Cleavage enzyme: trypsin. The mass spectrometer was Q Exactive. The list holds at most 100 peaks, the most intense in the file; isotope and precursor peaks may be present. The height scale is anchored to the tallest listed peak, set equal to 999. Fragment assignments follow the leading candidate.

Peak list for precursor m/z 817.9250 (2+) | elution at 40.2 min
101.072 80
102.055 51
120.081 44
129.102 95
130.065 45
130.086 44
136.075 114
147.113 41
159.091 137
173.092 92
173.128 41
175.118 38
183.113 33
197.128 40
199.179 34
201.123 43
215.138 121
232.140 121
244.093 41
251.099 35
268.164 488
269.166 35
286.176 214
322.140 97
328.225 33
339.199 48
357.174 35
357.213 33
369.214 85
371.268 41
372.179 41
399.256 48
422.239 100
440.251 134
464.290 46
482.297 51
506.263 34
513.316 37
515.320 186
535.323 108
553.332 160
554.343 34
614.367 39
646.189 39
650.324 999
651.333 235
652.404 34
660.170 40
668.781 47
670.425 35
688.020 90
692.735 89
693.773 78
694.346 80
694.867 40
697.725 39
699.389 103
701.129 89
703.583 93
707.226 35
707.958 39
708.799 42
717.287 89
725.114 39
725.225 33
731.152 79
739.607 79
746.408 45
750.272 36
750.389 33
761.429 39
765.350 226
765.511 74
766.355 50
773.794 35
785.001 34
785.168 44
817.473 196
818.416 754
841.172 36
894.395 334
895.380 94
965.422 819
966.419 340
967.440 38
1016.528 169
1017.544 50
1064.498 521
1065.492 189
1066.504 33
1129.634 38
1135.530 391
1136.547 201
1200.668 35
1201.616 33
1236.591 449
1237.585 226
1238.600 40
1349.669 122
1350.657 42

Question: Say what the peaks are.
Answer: 650.324 [y6] | 965.422 [y9] | 1064.498 [y10] | 268.164 [b3-H2O] | 1236.591 [y12] | 1135.530 [y11] | 966.419 [y9 iso1] | 894.395 [y8] | 651.333 [y6 iso1] | 1237.585 [y12 iso1] | 765.350 [y7] | 286.176 [b3] | 1065.492 [y10 iso1] | 553.332 [b6-H2O] | 1349.669 [y13] | 232.140 [y2] | 215.138 [int(TI)] | 136.075 [imm Y] | 173.092 [b2] | 482.297 [b5-H2O] | 102.055 [imm E] | 766.355 [y7 iso1] | 399.256 [b4] | 197.128 [int(TI-H2O)] | 175.118 [y1] | 269.166 [b3-H2O iso1] | 652.404 [b7-H2O] | 328.225 [int(TIL)] | 1066.504 [y10 iso2]

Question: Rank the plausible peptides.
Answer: ATILTAVAEDPTGYGR
Assignment confidence: 0.99
Apparently also in the isolation window: SYAIAITETATPQLR, charge 2, m/z 817.94; its peaks: 322.140 [b3] | 506.263 [b5] | 513.316 [y4] | 1016.528 [y9]